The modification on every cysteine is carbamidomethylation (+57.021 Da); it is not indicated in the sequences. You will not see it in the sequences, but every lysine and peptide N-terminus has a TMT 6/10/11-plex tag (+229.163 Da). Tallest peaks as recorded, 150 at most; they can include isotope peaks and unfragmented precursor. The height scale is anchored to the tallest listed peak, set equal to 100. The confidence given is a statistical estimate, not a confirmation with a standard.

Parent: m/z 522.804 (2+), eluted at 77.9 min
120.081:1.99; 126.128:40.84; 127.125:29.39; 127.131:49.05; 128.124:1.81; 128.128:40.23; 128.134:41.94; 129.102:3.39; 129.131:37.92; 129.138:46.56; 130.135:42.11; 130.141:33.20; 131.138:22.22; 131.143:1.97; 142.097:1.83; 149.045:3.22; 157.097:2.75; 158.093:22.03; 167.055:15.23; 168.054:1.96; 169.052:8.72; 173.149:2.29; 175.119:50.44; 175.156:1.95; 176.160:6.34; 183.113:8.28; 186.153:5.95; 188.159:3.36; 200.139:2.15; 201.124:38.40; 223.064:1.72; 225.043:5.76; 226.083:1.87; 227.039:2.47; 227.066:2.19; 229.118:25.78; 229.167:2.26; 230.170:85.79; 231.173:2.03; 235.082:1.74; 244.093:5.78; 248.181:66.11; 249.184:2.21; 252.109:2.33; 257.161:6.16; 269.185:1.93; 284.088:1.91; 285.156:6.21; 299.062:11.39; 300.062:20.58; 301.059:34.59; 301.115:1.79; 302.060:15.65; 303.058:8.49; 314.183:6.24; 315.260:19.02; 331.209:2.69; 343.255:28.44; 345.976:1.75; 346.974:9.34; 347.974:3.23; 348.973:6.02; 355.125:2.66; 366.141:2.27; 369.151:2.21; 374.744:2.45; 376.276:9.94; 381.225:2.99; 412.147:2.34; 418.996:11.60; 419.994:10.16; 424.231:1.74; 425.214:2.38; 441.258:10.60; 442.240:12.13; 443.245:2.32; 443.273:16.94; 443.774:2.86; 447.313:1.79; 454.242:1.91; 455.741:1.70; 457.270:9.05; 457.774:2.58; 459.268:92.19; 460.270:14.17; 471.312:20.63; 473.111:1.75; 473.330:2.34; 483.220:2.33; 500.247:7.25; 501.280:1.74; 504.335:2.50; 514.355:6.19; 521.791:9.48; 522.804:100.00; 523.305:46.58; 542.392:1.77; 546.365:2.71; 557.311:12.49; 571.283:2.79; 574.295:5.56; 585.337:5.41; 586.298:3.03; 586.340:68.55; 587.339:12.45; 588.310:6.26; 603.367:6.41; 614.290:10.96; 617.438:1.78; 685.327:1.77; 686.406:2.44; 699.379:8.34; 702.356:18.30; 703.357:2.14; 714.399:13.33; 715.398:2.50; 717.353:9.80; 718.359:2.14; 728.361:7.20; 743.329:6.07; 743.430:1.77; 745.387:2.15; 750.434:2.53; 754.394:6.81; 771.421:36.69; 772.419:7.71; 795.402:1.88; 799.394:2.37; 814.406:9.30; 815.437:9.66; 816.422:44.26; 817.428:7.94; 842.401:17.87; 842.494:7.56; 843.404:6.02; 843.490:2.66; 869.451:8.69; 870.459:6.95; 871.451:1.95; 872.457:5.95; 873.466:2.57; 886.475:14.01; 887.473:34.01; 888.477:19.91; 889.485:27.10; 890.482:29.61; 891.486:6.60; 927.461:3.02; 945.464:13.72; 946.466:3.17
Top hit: IQDQGVR
Est. probability: 99%
Modifications: only the fixed ones; Calculated monoisotopic mass: 1043.5926 Da; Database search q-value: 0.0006; Protein's organism: Homo sapiens; Precursor neutral mass: 1043.593 Da
What each peak is: 175.119 [y1] | 331.209 [y3] | 459.268 [y4] | 574.295 [y5] | 702.356 [y6] | 343.255 [b1] | 471.312 [b2] | 586.340 [b3] | 714.399 [b4] | 771.421 [b5] | 158.093 [y1-NH3] | 257.161 [y2-NH3] | 314.183 [y3-NH3] | 441.258 [y4-H2O] | 442.240 [y4-NH3] | 685.327 [y6-NH3] | 754.394 [b5-NH3] | 315.260 [a1] | 686.406 [a4] | 743.430 [a5] | 522.804 [p++] | 285.156 [internal QGV] | 301.115 [internal DQG] | 230.170 [intact tag] | 126.128 [tag reporter] | 127.125 [tag reporter] | 127.131 [tag reporter] | 128.124 [tag reporter] | 128.128 [tag reporter] | 128.134 [tag reporter] | 129.131 [tag reporter] | 129.138 [tag reporter] | 130.135 [tag reporter] | 130.141 [tag reporter] | 131.138 [tag reporter] | 131.143 [tag reporter] | 231.173 [intact tag isotope] | 443.245 [y4-NH3 isotope] | 460.270 [y4 isotope] | 523.305 [p++ isotope] | 587.339 [b3 isotope] | 703.357 [y6 isotope] | 715.398 [b4 isotope] | 772.419 [b5 isotope]

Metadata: The sample comes from Homo sapiens. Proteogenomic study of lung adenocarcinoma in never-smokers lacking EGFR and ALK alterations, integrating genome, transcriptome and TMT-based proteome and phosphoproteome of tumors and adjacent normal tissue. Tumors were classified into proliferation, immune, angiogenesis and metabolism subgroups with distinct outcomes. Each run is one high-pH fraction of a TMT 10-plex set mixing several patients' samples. Sample details: material: lung tissue; clinical group: never-smoker lung adenocarcinoma without EGFR or ALK alteration; extract: tryptic peptides, high-pH reversed-phase fraction, global proteome; fraction: 5. Cleaved with trypsin. Instrument used: Q Exactive. Fragmentation used: HCD.